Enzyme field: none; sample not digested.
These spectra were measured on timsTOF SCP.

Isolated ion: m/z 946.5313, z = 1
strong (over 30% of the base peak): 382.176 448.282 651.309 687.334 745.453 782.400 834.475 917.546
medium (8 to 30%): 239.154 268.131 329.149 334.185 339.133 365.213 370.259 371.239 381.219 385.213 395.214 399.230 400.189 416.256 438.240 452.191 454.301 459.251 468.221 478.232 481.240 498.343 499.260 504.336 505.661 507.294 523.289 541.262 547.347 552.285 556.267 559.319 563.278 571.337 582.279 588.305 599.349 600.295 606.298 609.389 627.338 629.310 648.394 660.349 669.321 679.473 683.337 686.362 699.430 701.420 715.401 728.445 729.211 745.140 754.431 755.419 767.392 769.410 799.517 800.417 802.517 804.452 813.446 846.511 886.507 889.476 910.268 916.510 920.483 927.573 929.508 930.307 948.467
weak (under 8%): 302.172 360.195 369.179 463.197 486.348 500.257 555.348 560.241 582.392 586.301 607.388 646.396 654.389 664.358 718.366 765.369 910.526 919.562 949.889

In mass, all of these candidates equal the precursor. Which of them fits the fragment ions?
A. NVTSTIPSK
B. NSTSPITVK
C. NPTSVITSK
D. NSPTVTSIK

The answer is D, NSPTVTSIK. Matched b and y ions stand at 1 for A, 3 for B, 5 for C and 9 for D.

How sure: confident
Annotated peaks:
mz,ion
302.172,internal TVT
382.176,b4-H2O
385.213,internal SPTV
399.230,internal PTVT
400.189,b4
448.282,y4
481.240,b5-H2O
499.260,b5
500.257,b5 isotope
547.347,y5
582.279,b6-H2O
599.349,internal PTVTSI
600.295,b6
648.394,y6
669.321,b7-H2O
687.334,b7
728.445,y7-NH3
745.453,y7
782.400,b8-H2O
800.417,b8
929.508,parent-NH3